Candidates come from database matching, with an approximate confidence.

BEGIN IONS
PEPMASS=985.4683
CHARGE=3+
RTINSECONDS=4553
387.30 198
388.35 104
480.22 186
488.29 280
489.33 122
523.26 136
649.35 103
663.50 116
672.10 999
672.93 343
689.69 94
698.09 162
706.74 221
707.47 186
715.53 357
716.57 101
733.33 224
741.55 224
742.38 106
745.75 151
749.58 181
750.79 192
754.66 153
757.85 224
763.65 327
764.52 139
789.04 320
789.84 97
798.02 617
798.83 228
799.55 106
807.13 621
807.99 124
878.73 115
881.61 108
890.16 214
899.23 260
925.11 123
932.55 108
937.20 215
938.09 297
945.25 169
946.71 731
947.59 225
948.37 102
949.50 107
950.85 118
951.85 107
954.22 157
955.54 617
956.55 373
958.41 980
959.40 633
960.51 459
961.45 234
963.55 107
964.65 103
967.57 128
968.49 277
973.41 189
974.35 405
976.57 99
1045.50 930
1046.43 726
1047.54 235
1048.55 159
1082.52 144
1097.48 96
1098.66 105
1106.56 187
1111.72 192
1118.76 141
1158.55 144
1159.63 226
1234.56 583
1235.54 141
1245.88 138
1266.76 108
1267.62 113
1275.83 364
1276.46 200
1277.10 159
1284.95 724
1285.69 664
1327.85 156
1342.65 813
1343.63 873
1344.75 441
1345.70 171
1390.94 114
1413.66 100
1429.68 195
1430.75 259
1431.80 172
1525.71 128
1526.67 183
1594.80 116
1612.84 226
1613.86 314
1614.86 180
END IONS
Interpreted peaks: {"y(3) +PDR": 387.30, "y(4) +T": 488.29, "y(6) +NM": 733.33, "y(8) +PQ": 958.41, "y(9) +S": 1045.50, "y(10) +L": 1158.55, "y(12) +PS": 1342.65, "y(12)++": 672.10, "y(13) +S": 1429.68, "y(13)++": 715.53, "y(17)++": 937.20, "b(6)": 649.35, "b(11)": 1082.52, "b(14)++ +QSD": 706.74, "b(15) +L": 1525.71, "b(15)++": 763.65, "b(16) +S": 1612.84, "b(16)++": 807.13, "b(18)++ +PS": 899.23, "b(19)++ +L": 955.54, "b(22)++ +SPQ": 1111.72, "b(24)++ +NM": 1234.56, "b(25)++ +T": 1284.95, "b(27)++ +PD": 1390.94, "b(10)-H2O": 963.55, "b(16)-H2O++": 798.02, "b(19)-H2O++": 946.71, "b(25)-H2O++": 1275.83, "y(4) M+1": 489.33, "y(8) M+1": 959.40, "y(9) M+1": 1046.43}
Assignment: IPVHSDSGSTTQSDLSPSLSPQNMTPDR
Confidence: 99%
PTMs: none
Chemical formula: C121H196N36O48S
Calculated mass: 2953.3723 Da
Precursor error: +3.6 ppm
Cleavages seen: 12 of 27
Residues whose order the peaks leave open: I1-D6, S7-T11, Q12-D14, P17-S18, P21-Q22, N23-M24, P26-D27

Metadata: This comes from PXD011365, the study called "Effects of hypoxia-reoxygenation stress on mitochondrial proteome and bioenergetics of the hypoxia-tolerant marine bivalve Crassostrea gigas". organism=Magallana gigas. Recorded for this sample: material: gill mitochondria; extract: phosphoprotein-enriched mitochondrial proteins. Proteins were digested with trypsin. MS2 fragmentation method: CID. The fragment scans are low resolution (about ±0.5 m/z).